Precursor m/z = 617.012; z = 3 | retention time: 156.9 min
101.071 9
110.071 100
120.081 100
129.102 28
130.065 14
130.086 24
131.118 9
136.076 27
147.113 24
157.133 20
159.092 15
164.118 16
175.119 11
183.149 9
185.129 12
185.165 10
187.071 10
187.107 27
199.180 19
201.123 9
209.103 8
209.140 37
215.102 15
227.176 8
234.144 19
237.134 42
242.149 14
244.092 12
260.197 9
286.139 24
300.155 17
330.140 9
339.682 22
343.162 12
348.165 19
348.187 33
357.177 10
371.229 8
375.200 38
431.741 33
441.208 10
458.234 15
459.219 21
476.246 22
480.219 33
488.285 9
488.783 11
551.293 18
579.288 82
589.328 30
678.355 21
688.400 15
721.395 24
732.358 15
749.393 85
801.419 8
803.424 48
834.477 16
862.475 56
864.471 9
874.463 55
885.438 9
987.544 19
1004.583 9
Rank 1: HVENVVALLADVLQNSK (99%)
Molecular formula: C81H137N23O26 | Calculated monoisotopic mass: 1848.0105 Da | Share of listed intensity explained: 78% | Backbone bonds with an ion: 14 of 16 | Order taken from the database: H1-V2, E3-N4
Ions assigned: 110.071 (immonium H), 749.393 (b7), 579.288 (b5), 862.475 (b8), 874.463 (y8), 803.424 (y7), 237.134 (b2), 375.200 (b7++), 209.140 (a2), 431.741 (b8++), 348.187 (y3), 480.219 (b4), 589.328 (y5), 129.102 (y1-H2O), 187.107 (internal-DV-CO), 147.113 (y1), 130.086 (y1-NH3), 286.139 (internal-ADV), 721.395 (a7), 339.682 (b6++), 476.246 (y4), 678.355 (b6), 459.219 (y4-NH3), 157.133 (internal-AL-CO), 348.165 (b3-H2O), 199.180 (internal-LL-CO), 234.144 (y2), 987.544 (y9), 551.293 (a5), 300.155 (internal-LAD), 834.477 (a8), 215.102 (internal-DV), 458.234 (y4-H2O), 688.400 (y6), 242.149 (internal-LQ), 244.092 (internal-EN), 343.162 (internal-VEN), 185.129 (internal-AL), 187.071 (internal-AD), 330.140 (internal-QNS), 488.285 (b9++), 101.071 (immonium Q), 227.176 (internal-LL)

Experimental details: Sample: Brugia malayi. Digestion: trypsin. Run on Q Exactive, fragmented with HCD.